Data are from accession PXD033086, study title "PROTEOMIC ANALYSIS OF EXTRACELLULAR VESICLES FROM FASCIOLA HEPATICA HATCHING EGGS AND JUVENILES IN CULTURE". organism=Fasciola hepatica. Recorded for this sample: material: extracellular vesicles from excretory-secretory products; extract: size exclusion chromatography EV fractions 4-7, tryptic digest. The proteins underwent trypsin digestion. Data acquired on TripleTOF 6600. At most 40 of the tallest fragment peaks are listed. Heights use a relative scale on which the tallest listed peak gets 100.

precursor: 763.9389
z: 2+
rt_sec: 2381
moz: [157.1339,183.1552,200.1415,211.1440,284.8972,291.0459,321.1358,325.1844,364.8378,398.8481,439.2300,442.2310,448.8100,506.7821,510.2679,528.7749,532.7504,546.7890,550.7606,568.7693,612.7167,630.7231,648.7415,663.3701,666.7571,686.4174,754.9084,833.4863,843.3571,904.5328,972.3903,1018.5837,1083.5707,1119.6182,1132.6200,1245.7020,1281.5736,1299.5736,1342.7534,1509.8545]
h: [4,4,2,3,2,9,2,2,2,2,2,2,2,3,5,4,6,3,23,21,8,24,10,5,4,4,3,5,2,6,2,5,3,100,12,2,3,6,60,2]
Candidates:
#1 AIPINNAFANGIAIK	high
Mods: none | Elemental formula: C70H115N19O19 | Precursor error: +1.0 ppm | Intensity explained: 31% | Bond coverage: 8 of 14 | Protein: Uncharacterized protein (D915_002029, A0A4E0RII0) | Specificity: one end was not made by the enzyme
Labelled peaks: a2 = 157.1339, internal-PIN = 325.1844, internal-PINN = 439.2300, internal-PINNA = 510.2679, y13-NH3^2 = 663.3701, y7 = 686.4174, y8 = 833.4863, y9 = 904.5328, y10 = 1018.5837, b11 = 1083.5707, y11 = 1132.6200, y12 = 1245.7020, y13 = 1342.7534